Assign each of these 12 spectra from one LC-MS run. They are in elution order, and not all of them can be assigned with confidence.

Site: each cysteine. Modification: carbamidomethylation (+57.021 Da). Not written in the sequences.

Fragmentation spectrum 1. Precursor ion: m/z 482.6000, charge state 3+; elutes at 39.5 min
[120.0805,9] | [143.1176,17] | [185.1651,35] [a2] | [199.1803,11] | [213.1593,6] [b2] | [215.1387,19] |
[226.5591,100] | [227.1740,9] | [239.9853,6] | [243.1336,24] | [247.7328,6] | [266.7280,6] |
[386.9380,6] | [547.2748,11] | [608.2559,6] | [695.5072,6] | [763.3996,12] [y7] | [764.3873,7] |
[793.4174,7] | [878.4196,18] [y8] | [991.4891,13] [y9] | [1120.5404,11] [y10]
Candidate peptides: {"VLLELDGTENKSK": "probable, 90%"}

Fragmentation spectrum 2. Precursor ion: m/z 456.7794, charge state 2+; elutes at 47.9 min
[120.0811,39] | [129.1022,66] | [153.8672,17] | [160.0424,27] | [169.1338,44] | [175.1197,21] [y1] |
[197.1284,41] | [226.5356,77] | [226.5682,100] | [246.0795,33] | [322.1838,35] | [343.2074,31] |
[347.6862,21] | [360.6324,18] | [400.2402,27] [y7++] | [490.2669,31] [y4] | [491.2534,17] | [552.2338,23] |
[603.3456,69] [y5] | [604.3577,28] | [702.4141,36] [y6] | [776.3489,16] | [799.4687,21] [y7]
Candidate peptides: {"IPVITVDR": "secure, 99%"}

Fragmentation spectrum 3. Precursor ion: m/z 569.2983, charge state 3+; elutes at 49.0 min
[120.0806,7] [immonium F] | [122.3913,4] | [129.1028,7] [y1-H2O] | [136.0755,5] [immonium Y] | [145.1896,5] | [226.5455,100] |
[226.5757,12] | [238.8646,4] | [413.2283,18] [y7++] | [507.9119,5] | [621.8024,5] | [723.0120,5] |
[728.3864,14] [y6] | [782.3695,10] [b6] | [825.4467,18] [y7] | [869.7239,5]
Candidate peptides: {"FEKYDVVPPNIQEK": "uncertain, 60%"}

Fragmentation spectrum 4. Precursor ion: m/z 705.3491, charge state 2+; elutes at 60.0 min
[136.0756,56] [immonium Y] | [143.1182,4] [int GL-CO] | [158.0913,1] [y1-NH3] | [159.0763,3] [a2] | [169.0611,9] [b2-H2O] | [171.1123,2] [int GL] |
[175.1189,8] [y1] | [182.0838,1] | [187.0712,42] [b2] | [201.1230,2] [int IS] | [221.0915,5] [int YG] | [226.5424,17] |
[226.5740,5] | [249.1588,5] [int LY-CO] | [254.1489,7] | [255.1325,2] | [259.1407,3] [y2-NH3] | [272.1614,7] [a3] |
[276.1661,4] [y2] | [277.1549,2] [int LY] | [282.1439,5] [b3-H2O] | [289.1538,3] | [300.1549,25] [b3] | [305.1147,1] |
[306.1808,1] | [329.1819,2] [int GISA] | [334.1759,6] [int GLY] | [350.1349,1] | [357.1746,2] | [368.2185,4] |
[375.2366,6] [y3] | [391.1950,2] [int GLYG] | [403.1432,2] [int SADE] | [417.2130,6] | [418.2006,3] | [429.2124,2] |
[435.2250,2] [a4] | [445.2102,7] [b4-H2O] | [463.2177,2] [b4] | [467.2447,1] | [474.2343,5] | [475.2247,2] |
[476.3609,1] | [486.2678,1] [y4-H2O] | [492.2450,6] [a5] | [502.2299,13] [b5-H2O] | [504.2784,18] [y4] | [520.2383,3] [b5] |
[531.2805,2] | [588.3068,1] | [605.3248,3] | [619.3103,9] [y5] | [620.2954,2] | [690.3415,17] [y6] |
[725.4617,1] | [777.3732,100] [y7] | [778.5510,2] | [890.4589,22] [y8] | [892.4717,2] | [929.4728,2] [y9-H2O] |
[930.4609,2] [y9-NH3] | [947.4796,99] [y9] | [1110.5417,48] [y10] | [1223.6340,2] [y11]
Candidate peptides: {"EGLYGISADEVTR": "secure, 99%"}

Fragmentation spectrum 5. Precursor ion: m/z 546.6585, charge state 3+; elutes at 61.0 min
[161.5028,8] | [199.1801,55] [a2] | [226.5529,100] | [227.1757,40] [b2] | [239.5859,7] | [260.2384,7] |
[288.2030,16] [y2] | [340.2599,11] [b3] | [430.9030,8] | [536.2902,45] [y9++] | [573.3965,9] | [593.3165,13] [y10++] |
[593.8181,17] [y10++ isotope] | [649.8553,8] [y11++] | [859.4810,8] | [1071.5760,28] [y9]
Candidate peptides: {"ILILNPDNTVKEIR": "probable, 90%"}

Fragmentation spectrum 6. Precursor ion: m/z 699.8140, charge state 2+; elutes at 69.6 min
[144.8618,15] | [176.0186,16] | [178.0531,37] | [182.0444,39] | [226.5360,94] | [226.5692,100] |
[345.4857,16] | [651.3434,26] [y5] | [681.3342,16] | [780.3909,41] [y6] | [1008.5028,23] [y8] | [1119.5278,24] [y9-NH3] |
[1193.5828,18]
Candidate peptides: {"DM[Oxidation]QDIEFTVER": "probable, 90%"}

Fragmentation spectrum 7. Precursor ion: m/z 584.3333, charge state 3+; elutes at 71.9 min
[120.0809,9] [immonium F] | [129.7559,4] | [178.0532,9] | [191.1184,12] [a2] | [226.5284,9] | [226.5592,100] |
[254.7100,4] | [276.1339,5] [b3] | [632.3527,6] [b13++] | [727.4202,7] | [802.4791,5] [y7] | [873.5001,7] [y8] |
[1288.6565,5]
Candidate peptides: {"AFGVLGGYIAGKETLVR": "probable, 90%"}

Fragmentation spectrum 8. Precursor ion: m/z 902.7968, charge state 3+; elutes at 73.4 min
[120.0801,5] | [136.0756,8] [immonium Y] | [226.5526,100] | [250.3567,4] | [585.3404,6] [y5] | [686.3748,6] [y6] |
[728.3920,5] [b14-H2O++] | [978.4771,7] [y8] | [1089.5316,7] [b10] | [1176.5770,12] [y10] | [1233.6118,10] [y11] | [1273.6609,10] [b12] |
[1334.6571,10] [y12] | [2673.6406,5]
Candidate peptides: {"NAEGLREGVYLAVTGPTYETPAEIR": "probable, 90%"}

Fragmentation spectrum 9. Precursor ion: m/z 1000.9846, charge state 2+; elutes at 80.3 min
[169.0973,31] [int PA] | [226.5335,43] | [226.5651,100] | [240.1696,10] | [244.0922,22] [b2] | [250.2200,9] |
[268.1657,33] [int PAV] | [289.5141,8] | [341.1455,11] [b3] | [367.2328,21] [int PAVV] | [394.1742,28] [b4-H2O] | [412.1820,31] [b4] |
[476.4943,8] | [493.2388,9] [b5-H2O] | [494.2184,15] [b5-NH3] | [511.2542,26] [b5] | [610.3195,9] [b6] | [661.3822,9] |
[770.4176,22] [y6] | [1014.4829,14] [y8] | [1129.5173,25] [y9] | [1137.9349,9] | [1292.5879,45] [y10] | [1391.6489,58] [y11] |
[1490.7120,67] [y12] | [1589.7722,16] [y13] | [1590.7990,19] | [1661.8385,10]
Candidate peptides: {"ENPAVVVYDEDIYVGYR": "secure, 99%"}

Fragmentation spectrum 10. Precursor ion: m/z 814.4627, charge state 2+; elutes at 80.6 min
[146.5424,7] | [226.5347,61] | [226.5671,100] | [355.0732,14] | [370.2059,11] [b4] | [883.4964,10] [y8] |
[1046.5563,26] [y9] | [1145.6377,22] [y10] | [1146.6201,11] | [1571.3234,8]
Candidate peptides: {"LGAQIVYNALEAPIR": "probable, 90%"}

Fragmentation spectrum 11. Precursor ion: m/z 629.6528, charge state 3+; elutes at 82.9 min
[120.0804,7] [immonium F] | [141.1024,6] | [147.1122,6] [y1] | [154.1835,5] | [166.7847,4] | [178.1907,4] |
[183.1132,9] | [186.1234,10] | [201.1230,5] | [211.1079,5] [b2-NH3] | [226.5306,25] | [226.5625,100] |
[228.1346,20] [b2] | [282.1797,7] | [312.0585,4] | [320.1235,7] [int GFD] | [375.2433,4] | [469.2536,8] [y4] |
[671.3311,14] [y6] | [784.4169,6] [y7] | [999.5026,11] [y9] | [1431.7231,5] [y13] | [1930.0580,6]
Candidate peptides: {"INVEGFDLSQIMAHANK": "probable, 90%"}

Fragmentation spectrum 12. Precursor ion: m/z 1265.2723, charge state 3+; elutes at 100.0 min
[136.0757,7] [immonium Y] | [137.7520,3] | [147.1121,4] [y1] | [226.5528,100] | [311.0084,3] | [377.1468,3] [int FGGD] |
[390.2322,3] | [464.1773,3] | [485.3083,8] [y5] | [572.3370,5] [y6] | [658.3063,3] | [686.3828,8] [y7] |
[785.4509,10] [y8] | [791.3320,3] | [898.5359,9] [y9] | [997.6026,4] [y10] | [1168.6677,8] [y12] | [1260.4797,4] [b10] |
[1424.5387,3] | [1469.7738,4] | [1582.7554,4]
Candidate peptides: {"YEGLVCDFM[Oxidation]EYLISFGGDVLDDAGNVIVNSPAAVK": "probable, 90%"}

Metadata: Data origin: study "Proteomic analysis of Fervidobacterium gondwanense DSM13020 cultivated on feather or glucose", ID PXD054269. Species of origin: Fervidobacterium gondwanense DSM 13020. Experimental condition: strain: DSM 13020; genome: CP126501. The sample was digested using trypsin. Acquisition was done on Orbitrap Exploris 480.